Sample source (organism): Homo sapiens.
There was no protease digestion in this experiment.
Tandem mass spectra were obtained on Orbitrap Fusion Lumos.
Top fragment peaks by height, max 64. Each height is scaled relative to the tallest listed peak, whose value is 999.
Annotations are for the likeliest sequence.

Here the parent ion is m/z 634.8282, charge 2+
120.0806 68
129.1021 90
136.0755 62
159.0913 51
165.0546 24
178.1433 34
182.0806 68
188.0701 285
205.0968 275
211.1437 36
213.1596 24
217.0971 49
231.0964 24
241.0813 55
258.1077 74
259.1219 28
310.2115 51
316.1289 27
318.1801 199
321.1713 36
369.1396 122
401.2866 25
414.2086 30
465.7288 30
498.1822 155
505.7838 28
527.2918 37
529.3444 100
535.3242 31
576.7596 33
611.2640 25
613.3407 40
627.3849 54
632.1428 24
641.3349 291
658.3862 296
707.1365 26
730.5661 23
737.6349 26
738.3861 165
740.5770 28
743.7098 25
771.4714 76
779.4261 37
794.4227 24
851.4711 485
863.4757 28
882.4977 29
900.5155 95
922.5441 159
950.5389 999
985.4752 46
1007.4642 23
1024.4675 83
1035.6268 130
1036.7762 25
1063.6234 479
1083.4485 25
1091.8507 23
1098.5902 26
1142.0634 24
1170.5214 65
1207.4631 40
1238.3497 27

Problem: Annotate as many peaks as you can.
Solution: 658.3862: y5 | 498.1822: b4 | 369.1396: b3 | 529.3444: y4 | 900.5155: y7 | 1024.4675: b8 | 771.4714: y6 | 241.0813: b2 | 882.4977: y7-H2O | 505.7838: y8-H2O++ | 611.2640: b5 | 401.2866: y3

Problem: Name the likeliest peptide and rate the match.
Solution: (-17.03)-QEQEIEQRLL (confidence 0.99)

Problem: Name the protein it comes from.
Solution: Transcriptional repressor p66-alpha (GATAD2A, Q86YP4), residues 468 to 477.

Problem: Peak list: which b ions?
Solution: b2, b3, b4, b5 and b8.